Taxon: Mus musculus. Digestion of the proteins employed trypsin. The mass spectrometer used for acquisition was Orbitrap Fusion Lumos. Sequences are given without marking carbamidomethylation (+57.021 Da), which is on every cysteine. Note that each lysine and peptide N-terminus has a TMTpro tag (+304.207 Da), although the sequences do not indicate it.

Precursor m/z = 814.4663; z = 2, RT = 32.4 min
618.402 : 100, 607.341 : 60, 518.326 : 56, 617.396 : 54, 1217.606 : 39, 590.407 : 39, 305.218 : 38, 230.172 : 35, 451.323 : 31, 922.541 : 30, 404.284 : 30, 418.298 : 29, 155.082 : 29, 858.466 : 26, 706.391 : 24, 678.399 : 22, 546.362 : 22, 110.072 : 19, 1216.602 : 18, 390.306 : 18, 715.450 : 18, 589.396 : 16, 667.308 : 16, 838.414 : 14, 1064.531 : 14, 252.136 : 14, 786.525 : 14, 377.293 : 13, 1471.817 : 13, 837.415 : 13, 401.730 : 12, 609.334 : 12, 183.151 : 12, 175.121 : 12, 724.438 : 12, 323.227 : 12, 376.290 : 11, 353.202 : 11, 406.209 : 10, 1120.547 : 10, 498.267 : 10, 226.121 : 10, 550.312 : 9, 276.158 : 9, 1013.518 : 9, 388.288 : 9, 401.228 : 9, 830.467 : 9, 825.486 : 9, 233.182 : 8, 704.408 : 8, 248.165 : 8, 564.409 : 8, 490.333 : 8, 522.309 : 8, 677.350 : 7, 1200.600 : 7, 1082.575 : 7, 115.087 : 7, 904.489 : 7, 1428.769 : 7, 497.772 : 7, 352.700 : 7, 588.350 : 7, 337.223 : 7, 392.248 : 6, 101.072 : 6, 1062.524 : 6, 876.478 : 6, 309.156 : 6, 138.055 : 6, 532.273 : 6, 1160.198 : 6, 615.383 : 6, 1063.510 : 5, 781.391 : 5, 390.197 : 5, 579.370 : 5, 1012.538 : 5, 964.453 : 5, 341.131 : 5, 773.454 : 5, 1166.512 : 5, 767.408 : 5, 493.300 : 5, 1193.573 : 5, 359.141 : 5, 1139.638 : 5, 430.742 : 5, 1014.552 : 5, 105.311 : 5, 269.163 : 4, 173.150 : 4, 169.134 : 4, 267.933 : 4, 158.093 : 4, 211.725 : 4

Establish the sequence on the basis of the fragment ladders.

The uncharged mass of the precursor at m/z 814.4663 (2+) is 1626.918 Da.

Starting from water plus a proton (19.018), the y series reads from the C-terminus:
y1 451.323: +432.305 = K(+304.21)
y2 564.409: +113.086 = L/I
y3 724.438: +160.029 = C(+57.02)
y4 825.486: +101.048 = T
y5 922.541: +97.055 = P
y6 1082.575: +160.034 = C(+57.02)
MH+ exceeds the last y ion by 545.35, corresponding to perhaps L/I + Q, after taking off the terminal +304.21 (order unknown)

Here is the b series, read from the N-terminus and starting from a proton (1.007):
b1 418.298: +417.291 = L/I with the terminal +304.21
b2 546.362: +128.064 = Q
b3 706.391: +160.029 = C(+57.02)
b5 904.489: +198.098 = perhaps P + T (order unknown)
b6 1064.531: +160.042 = C(+57.02)
Subtract the last b ion from the whole peptide (MH+, less water): 545.38 = perhaps K(+304.21) + L/I (order unknown)

The matching peptide is LQCPTCIK; 1626.908 Da is its calculated mass. The ladders do not distinguish L from I.

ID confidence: confident
Fragment ions:
cleaved tag	305.218
y1	451.323
y5	922.541
b1	418.298
b3	706.391
a3	678.399
b2	546.362
a1	390.306
b6	1064.531
y3	724.438
y4	825.486
y2	564.409
y6	1082.575
b5	904.489
immonium Q	101.072